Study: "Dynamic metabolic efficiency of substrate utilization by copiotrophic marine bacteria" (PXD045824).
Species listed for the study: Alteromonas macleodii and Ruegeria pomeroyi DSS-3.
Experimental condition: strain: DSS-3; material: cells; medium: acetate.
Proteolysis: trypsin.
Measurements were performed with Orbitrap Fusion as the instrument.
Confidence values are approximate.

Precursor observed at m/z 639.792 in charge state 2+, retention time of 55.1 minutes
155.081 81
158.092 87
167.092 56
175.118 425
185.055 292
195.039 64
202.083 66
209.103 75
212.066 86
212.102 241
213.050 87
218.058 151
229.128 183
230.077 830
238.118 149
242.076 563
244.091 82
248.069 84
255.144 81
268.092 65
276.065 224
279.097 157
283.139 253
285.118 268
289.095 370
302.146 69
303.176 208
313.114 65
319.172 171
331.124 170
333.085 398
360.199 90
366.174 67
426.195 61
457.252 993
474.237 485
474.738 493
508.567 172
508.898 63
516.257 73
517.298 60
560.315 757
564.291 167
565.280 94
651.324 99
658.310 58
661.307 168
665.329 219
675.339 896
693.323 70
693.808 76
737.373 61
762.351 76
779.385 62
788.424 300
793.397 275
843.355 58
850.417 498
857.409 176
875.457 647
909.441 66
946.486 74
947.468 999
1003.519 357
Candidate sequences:
  DC(cam)GASLN(deam)GAISGR	0.99
Calculated mass: 1277.5670 Da | Order not shown by the fragments: D1-C2, G8-I10, S11-G12
Annotation:
| m/z | ion |
|---|---|
| 675.34 | y7 |
| 560.32 | y6 |
| 875.46 | y9 |
| 175.12 | y1 |
| 333.09 | b3 |
| 289.10 | internal C(cam)GA |
| 1003.52 | y11 |
| 788.42 | y8 |
| 276.07 | b2 |
| 319.17 | y3 |
| 158.09 | y1-NH3 |
| 248.07 | a2 |
| 244.09 | internal N(deam)GA |
| 946.49 | y10 |
| 302.15 | y3-NH3 |
| 658.31 | y7-NH3 |
Likely co-fragmented peptide: DNTPGGATFNGAR [z=2] - b2 230.08, y3 303.18, b3 331.12, y5 564.29, y8 793.40, y9 850.42, y10 947.47